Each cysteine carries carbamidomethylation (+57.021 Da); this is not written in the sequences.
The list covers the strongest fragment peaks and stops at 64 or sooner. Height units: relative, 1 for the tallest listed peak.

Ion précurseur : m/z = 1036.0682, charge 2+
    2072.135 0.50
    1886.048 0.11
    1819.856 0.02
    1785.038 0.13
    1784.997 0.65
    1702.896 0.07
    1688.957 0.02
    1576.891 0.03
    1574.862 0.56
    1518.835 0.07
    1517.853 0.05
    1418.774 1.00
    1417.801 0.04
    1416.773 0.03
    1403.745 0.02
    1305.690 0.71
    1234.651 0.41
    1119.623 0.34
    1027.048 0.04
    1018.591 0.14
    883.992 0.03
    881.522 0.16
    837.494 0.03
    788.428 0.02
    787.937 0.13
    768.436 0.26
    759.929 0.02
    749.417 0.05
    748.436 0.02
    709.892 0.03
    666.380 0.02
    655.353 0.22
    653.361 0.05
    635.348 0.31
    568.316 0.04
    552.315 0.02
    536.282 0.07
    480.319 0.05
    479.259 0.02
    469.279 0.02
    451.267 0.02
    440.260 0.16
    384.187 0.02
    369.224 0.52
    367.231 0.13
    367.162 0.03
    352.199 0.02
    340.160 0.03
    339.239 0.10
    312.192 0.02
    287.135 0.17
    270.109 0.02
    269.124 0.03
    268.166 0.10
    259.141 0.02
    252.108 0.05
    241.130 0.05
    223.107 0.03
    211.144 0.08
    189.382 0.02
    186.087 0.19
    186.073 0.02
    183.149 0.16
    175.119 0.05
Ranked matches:
1. ANTPIGVLADTHLLSQAPPR: 99%
Modified residues: none | Calculated mass: 2070.1222 Da | Mass error: -0.2 ppm | Matched intensity: 85% | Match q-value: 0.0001 | From protein: Glycerol-1-phosphate dehydrogenase [NAD(P)+] (egsA, A0A060HFS1) | Neutral mass: 2070.122 Da | Order not fixed by the main ion series: A1-N2
Fragment ions:
mz,ion
175.119,y_1+
183.149,int(PI-CO)
186.087,b_2+
211.144,int(PI)
259.141,a_3+
268.166,int(PIG)
269.124,b_3-H2O+
270.109,b_3-NH3+
287.135,b_3+
312.192,int(TPI)
352.199,y_3-NH3+
367.162,b_4-NH3+
367.231,int(PIGV)
369.224,y_3+
384.187,b_4+
440.260,y_4+
451.267,int(HLLS)
479.259,b_5-H2O+
480.319,int(PIGVL)
536.282,b_6-H2O+
568.316,y_5+
635.348,b_7-H2O+
653.361,b_7+
655.353,y_6+
709.892,y_13++
748.436,b_8-H2O+
749.417,b_8-NH3+
768.436,y_7+
787.937,y_15++
881.522,y_8+
883.992,y_17-H2O++
1018.591,y_9+
1119.623,y_10+
1234.651,y_11+
1305.690,y_12+
1416.773,b_14+
1418.774,y_13+
1517.853,y_14+
1574.862,y_15+
1702.896,b_17+
1784.997,y_17+
1886.048,y_18+

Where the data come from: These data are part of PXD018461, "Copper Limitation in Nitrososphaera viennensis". Species: Nitrososphaera viennensis EN76. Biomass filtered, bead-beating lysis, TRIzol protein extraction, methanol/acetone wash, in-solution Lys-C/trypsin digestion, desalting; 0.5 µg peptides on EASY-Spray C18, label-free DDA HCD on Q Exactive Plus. Experimental condition: strain: EN76; material: cells; treatment: copper limitation (TETA chelator); time: 13 days; extract: TRIzol protein extract. The peptides come from proteins digested with trypsin. Recorded on Q Exactive Plus. Charge deconvolution was applied to those fragments whose charge was readable.